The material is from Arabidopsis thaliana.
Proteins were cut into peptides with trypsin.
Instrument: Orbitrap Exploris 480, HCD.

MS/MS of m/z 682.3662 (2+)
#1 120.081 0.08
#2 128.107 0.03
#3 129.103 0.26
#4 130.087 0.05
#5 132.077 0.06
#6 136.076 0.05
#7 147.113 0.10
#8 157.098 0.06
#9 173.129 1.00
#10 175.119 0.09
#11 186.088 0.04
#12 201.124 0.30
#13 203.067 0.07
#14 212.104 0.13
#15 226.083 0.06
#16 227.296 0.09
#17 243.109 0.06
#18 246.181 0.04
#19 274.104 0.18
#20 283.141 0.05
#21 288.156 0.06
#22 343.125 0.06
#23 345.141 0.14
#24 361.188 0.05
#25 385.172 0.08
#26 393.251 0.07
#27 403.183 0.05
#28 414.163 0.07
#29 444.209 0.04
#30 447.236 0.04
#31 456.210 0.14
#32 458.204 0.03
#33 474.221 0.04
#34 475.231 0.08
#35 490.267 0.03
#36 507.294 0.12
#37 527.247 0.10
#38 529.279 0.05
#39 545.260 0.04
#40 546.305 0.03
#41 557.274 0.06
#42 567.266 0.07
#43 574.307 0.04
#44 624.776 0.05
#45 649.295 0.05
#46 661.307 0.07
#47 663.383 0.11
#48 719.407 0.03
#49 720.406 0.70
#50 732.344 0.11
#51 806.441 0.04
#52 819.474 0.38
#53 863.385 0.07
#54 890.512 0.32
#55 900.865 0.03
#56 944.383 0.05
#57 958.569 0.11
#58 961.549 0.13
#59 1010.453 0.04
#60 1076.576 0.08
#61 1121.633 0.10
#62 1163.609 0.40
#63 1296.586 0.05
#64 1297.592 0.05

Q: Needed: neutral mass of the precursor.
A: Taking the proton mass 1.00728 off the m/z and then multiplying by 2 gives 1362.718 Da.

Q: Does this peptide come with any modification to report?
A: Nope.

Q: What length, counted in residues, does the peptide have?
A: 14 residues long.

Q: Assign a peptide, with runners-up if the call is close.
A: SISDAAVGGVNFVK (confident)

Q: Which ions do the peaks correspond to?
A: 120.08 is imm. F | 129.10 is y1-H2O+ | 130.09 is y1-NH3+ | 147.11 is y1+ | 157.10 is internal VG | 173.13 is a2+ | 201.12 is b2+ | 203.07 is internal SD | 246.18 is y2+ | 274.10 is internal SDA | 288.16 is b3+ | 345.14 is internal SDAA | 361.19 is internal VNF | 385.17 is b4-H2O+ | 393.25 is y3+ | 403.18 is b4+ | 456.21 is b5-H2O+ | 474.22 is b5+ | 490.27 is y4-NH3+ | 507.29 is y4+ | 527.25 is b6-H2O+ | 545.26 is b6+ | 663.38 is y6+ | 720.41 is y7+ | 819.47 is y8+ | 890.51 is y9+ | 961.55 is y10+ | 1076.58 is y11+ | 1163.61 is y12+

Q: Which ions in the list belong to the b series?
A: b2, b3, b4, b5 and b6.